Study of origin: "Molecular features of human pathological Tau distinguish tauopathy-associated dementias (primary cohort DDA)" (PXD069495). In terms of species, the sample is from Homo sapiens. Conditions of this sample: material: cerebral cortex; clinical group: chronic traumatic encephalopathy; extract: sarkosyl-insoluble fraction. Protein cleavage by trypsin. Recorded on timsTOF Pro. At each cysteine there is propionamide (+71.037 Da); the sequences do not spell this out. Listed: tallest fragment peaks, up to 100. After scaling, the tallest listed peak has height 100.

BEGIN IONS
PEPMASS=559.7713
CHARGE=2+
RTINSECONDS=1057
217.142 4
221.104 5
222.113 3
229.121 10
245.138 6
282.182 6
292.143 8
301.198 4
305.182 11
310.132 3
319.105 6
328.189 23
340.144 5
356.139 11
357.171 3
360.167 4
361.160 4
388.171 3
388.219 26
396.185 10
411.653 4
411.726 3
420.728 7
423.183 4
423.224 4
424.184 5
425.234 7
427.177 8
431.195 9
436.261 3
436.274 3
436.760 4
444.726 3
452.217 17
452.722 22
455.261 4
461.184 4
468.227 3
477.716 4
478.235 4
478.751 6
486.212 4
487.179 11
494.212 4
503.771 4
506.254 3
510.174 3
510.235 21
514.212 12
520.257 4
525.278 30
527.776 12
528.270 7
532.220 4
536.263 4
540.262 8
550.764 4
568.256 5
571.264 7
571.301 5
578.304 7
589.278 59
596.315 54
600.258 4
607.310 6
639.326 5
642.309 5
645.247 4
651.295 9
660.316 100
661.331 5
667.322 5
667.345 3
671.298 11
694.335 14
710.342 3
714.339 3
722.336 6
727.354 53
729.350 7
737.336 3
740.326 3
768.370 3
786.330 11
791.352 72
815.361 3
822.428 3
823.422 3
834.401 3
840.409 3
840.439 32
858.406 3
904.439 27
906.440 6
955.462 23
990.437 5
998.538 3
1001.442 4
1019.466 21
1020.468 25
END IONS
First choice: VDLMAHM[Oxidation]ASK (prob. 0.99)
PTMs: oxidation on M7
Formula: C46H79N13O15S2
Monoisotopic mass: 1117.5260 Da
Precursor mass error: +1.8 ppm
Backbone bonds with an ion: 7 of 9
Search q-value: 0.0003
Source protein: Glyceraldehyde-3-phosphate dehydrogenase (GAPDH, P04406)
Position in protein: 325-334
Taxon: Homo sapiens
Precursor neutral mass: 1117.528 Da
Annotated peaks: y_3 305.182 | y_4 452.217 | y_5 589.278 | y_6 660.316 | y_7 791.352 | y_7²⁺ 396.185 | y_8 904.439 | y_8²⁺ 452.722 | y_9 1019.466 | y_9²⁺ 510.235 | b_3 328.189 | b_6 667.322 | y_4-CH4SO 388.219 | y_5-CH4SO 525.278 | y_5-H2O 571.264 | y_6-CH4SO 596.315 | y_6-H2O 642.309 | y_7-CH4SO 727.354 | y_8-CH4SO 840.439 | y_9-CH4SO 955.462 | y_9-H2O 1001.442 | y_9-CH4SO²⁺ 478.235 | b_9-H2O²⁺ 477.716 | a_6 639.326 | prec-CH4SO²⁺ 527.776 | prec-H2O²⁺ 550.764 | int MAH 340.144 | int AHM[Oxidation] 356.139 | int AHM[Oxidation]A 427.177 | int DLMA 431.195 | int MAHM[Oxidation] 487.179 | y_9+i 1020.468